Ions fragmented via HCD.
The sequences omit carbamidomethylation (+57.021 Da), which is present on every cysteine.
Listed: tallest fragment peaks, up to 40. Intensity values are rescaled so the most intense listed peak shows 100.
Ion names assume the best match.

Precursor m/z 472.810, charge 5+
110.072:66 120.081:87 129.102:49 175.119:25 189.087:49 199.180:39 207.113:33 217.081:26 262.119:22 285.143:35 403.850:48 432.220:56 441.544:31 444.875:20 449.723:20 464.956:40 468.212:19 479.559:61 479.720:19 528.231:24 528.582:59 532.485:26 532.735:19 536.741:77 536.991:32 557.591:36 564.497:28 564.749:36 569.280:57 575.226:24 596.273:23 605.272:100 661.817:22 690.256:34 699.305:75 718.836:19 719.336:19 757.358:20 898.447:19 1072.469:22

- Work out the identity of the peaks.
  {"175.119": "y1", "432.220": "y3", "569.280": "y4", "285.143": "y4^2", "757.358": "y6", "479.720": "y8^2", "1072.469": "y9", "536.741": "y9^2", "605.272": "y10^2", "403.850": "y10^3", "661.817": "y11^2", "441.544": "y11^3", "718.836": "y12^2", "479.559": "y12^3", "528.582": "y13^3", "557.591": "y14^3", "217.081": "b2", "575.226": "b5", "690.256": "b6", "528.231": "y9-NH3^2", "189.087": "a2", "262.119": "internal-FN", "110.072": "Imm-H", "120.081": "Imm-F", "719.336": "y12^2 M+1"}

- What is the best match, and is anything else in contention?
  SEKDDDSFNLHNSNSTHQER, probability 0.99

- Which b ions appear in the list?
  b2, b5 and b6.

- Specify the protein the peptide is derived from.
  Vasculin (GPBP1, Q86WP2), residues 322 to 341.

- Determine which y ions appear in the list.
  y1, y3, y4, y6, y8, y9, y10, y11, y12, y13 and y14.